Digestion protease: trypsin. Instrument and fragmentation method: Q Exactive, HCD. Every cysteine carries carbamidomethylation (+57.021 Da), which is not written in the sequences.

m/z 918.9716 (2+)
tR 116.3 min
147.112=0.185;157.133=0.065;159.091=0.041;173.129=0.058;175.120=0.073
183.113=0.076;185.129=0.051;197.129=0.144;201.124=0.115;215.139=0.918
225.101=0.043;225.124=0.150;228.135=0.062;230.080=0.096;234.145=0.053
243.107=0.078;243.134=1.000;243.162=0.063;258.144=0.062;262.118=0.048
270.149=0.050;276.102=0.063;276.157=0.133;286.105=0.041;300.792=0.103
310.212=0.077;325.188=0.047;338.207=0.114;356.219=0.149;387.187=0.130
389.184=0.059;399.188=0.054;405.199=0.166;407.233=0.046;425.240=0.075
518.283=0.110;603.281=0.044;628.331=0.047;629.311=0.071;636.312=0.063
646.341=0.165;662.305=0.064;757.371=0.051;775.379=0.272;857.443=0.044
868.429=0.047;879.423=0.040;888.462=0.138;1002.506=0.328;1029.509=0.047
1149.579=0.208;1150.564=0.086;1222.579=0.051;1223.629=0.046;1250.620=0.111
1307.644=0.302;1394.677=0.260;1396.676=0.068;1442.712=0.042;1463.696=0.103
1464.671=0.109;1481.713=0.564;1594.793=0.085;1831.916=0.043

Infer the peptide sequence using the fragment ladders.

The precursor is at m/z 918.9716, its charge is 2+, and its neutral mass is 1835.929 Da.

From a start of water plus a proton (19.018), the y ions read from the C-terminal end:
y1 147.112: +128.094 = K
y2 276.157: +129.045 = E
y3 405.199: +129.042 = E
y4 518.283: +113.084 = L/I
y5 646.341: +128.058 = Q
y6 775.379: +129.038 = E
y7 888.462: +113.083 = L/I
y8 1002.506: +114.044 = N
y9 1149.579: +147.073 = F
y10 1250.620: +101.041 = T
y11 1307.644: +57.024 = G
y12 1394.677: +87.033 = S
y13 1481.713: +87.036 = S
y14 1594.793: +113.080 = L/I
The whole peptide (MH+) lies 242.14 above the last y ion, matching a gap that fits E + L/I, or K + N (order open)

b ladder as read from the N-terminus, with a proton (1.007) as the base:
b2 243.134: +242.127 = a gap that fits E + L/I, or K + N (order open)
b3 356.219: +113.085 = L/I

These singly charged ions give only part of the sequence: [242.127 Da]LSSGTFNLEQLEEK. Mass does not tell L from I, so L stands for either.

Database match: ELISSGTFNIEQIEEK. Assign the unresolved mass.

242.127 Da is EL, whose residues add up to 242.127.
Calculated mass 1835.915 Da; observed 1835.929 Da.

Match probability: 0.90
Fragment matches: [(147.11, "y1"), (173.13, "internal-IS-CO"), (183.11, "internal-IS-H2O"), (201.12, "internal-IS"), (215.14, "a2"), (225.12, "b2-H2O"), (228.14, "internal-NI"), (243.13, "b2"), (258.14, "y2-H2O"), (262.12, "internal-FN"), (276.16, "y2"), (338.21, "b3-H2O"), (356.22, "b3"), (387.19, "y3-H2O"), (405.20, "y3"), (425.24, "b4-H2O"), (518.28, "y4"), (628.33, "y5-H2O"), (629.31, "y5-NH3"), (646.34, "y5"), (757.37, "y6-H2O"), (775.38, "y6"), (888.46, "y7"), (1002.51, "y8"), (1149.58, "y9"), (1250.62, "y10"), (1307.64, "y11"), (1394.68, "y12"), (1463.70, "y13-H2O"), (1464.67, "y13-NH3"), (1481.71, "y13"), (1594.79, "y14")]